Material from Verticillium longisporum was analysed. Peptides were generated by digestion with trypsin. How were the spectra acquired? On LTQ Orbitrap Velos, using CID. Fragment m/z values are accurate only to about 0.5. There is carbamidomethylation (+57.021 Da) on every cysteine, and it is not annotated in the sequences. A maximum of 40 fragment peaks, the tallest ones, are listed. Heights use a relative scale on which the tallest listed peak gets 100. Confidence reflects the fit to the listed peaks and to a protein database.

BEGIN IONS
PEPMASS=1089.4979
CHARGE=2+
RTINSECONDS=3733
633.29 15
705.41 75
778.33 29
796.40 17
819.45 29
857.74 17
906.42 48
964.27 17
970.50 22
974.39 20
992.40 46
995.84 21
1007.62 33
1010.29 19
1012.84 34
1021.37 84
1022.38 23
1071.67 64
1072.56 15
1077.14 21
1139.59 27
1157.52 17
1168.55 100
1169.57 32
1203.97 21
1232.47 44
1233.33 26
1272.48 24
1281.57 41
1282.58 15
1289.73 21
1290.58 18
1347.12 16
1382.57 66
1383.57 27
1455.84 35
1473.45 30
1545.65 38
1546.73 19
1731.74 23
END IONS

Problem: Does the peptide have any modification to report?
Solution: No, none to report.

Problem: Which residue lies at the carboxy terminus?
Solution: K (lysine).

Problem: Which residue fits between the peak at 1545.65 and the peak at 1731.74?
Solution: Gap of 186.09 observed, consistent with residue mass 186.08 for tryptophan (W).

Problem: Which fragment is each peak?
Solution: y6 = 705.41 | y7 +N = 819.45 | y8 +S = 906.42 | y9 +D = 1021.37 | y10 +F = 1168.55 | y11 +L = 1281.57 | y12 +T = 1382.57 | y13 +Y = 1545.65 | y14 +W = 1731.74 | b5 = 633.29 | b6 +Y = 796.40 | b9 +TLF = 1157.52 | b10 +D = 1272.48 | b6-H2O = 778.33 | b8-H2O = 992.40 | b9-H2O = 1139.59 | y9 isotope = 1022.38 | y10 isotope = 1169.57 | y11 isotope = 1282.58 | y12 isotope = 1383.57 | y13 isotope = 1546.73

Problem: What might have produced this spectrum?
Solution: TPTFWYTLFDSNPDNTMK
Conf.: confident, 99%

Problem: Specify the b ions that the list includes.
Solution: b5, b6, b9 and b10.

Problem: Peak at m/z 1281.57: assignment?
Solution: What appears at m/z 1281.57 is y11, namely the last 11 residues (LFDSNPDNTMK), charge 1+.

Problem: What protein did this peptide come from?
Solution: Glucan 1,3-beta-glucosidase (BN1708_013082, A0A0G4LH62), residues 278 to 295; it is shared, with other genes numbering 1.